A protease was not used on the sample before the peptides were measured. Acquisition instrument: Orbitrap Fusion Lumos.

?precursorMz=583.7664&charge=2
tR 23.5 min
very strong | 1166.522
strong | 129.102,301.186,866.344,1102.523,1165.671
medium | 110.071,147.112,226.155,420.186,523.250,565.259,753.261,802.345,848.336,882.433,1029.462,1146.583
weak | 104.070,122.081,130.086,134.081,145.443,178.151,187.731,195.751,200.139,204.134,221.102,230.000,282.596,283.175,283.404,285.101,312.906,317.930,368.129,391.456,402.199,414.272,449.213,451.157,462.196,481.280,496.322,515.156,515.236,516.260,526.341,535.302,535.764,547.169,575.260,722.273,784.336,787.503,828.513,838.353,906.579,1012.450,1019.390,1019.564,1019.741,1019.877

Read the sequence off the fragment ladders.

Precursor m/z 583.7664, charge 2+, neutral mass 1165.518 Da.

y ions: C-terminus first, starting mass water plus a proton (19.018):
y1 147.112: +128.094 = K
y2 204.134: +57.022 = G
y3 301.186: +97.052 = P
y4 414.272: +113.086 = L/I
y? 882.433: +468.161 = a gap that this step does not resolve
y? 1029.462: +147.029 = M(+15.99)
What remains between the final y ion and the whole peptide (MH+)? 137.06 = H

b-ion ladder, read starting at the N-terminus, from a single proton (1.007):
b2 285.101: +284.094 = maybe H + M(+15.99); order not shown
b4 515.156: +230.055 = perhaps D + D
b6 753.261: +238.105 = maybe H + T; order not shown
b7 866.344: +113.083 = L/I
Step from the final b ion to the whole peptide (MH+ - H2O): 282.17 = a gap that this step does not resolve

The steps fix HM[Oxidation][230.055][238.105]LPGK, where a mass stands for residues that they leave open. I and L are not distinguished.

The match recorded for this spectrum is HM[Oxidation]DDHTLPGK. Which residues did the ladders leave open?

Gap 230.055 -> DD (230.054)
Gap 238.105 -> HT (238.107)
Peptide mass: 1165.519 Da (calculated).

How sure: 99%
Assigned peaks:
147.112: y1 +K
204.134: y2 +G
301.186: y3 +P
414.272: y4 +L
882.433: y8
1029.462: y9 +M[Oxidation]
515.236: y9 2+
285.101: b2 +HM[Oxidation]
515.156: b4 +DD
753.261: b6 +HT
866.344: b7 +L
129.102: y1-H2O
130.086: y1-NH3
283.175: y3-H2O
221.102: b2-CH4SO
451.157: b4-CH4SO
368.129: b6-H2O 2+
802.345: b7-CH4SO
848.336: b7-H2O
838.353: a7
1166.522: prec
110.071: imm(H)